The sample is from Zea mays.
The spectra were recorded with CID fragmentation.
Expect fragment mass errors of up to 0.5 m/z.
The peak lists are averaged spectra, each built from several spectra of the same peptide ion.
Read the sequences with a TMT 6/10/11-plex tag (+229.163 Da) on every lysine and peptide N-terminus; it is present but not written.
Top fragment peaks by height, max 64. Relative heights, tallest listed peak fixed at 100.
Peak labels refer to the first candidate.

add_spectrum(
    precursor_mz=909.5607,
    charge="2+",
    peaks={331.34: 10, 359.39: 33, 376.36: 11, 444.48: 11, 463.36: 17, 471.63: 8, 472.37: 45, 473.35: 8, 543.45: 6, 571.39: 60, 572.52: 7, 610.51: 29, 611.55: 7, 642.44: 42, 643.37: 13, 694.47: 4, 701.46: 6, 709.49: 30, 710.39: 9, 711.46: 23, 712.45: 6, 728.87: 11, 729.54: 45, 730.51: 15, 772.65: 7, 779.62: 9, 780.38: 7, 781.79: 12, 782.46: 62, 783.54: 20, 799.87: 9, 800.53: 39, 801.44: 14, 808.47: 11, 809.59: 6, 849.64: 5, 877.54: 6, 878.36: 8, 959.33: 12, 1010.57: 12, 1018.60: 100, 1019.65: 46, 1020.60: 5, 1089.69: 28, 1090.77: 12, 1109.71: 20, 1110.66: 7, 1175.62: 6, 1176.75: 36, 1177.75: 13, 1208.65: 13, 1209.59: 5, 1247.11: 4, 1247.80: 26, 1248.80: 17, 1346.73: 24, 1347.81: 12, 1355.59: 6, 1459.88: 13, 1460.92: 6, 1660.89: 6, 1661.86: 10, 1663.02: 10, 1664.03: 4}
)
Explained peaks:
* 331.34 = a(1)
* 359.39 = b(1)
* 376.36 = y(1)
* 444.48 = a(2)
* 463.36 = y(2)
* 472.37 = b(2)
* 473.35 = b(2) M+1
* 543.45 = a(3)
* 571.39 = b(3)
* 572.52 = b(3) M+1
* 610.51 = y(3)
* 611.55 = y(3) M+1
* 642.44 = b(4)
* 643.37 = b(4) M+1
* 701.46 = a(5)
* 709.49 = y(4)
* 710.39 = y(4) M+1
* 711.46 = b(5)-H2O
* 729.54 = b(5)
* 772.65 = a(6)
* 782.46 = b(6)-H2O
* 783.54 = b(6)-H2O M+1
* 800.53 = b(6)
* 801.44 = b(6) M+1
* 808.47 = y(5)
* 809.59 = y(5) M+1
* 1010.57 = b(8)
* 1018.60 = y(7)
* 1019.65 = y(7) M+1
* 1089.69 = y(8)
* 1090.77 = y(8) M+1
* 1109.71 = b(9)
* 1110.66 = b(9) M+1
* 1176.75 = y(9)
* 1177.75 = y(9) M+1
* 1208.65 = b(10)
* 1209.59 = b(10) M+1
* 1247.80 = y(10)
* 1248.80 = y(10) M+1
* 1346.73 = y(11)
* 1347.81 = y(11) M+1
* 1459.88 = y(12)
* 1460.92 = y(12) M+1
Sequences that fit:
- EIVASAPLVVFSK, 99%
Mods: only the fixed ones | Elemental formula: C80[13C]8H146N16[15N]2O22 | Calculated mass: 1817.1068 Da | Backbone bonds with an ion: 11 of 12 | Order taken from the database: P7-L8